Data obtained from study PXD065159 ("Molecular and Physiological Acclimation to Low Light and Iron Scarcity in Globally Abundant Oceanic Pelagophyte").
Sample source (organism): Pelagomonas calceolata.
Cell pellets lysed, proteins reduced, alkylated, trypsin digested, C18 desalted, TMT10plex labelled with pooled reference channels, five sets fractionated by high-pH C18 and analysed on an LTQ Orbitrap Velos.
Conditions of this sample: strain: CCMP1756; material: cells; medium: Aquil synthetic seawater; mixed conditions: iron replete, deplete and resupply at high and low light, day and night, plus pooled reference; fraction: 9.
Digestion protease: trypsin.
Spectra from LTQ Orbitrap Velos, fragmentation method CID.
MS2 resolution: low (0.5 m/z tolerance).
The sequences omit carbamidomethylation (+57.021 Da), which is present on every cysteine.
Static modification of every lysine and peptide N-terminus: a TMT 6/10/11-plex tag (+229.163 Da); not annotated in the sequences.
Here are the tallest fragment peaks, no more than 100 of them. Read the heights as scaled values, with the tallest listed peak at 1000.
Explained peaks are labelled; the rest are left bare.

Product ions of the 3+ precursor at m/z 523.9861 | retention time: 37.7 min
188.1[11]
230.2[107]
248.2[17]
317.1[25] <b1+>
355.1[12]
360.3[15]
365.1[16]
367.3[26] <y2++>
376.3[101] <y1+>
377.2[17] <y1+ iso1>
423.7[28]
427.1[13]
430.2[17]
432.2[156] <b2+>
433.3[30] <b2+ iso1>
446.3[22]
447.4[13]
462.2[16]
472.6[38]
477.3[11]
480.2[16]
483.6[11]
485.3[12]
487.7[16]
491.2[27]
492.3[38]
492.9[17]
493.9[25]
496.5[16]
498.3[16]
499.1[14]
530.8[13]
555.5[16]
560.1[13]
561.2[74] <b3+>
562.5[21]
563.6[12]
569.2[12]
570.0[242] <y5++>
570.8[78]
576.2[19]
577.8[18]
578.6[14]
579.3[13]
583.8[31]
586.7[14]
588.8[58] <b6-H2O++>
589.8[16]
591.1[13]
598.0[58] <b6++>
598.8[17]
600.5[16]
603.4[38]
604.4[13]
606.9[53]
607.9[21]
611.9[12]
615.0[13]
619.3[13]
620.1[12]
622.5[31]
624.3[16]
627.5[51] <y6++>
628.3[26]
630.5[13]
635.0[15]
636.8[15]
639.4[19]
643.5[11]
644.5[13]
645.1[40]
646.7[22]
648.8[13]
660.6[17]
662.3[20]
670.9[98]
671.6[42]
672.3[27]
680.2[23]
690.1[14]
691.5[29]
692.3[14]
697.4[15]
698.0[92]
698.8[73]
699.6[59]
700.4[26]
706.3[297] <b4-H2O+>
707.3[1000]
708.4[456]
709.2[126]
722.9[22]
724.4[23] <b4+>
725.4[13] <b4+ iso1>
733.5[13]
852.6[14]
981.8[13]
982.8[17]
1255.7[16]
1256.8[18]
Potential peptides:
  SDEYLKK (0.99)
Molecular formula: C63[13C]12H123N12[15N]3O20 | Theoretical neutral mass: 1568.9382 Da | Precursor mass error: -1.1 ppm | Explained intensity: 25% | Measured neutral mass: 1568.936 Da | Order taken from the database: none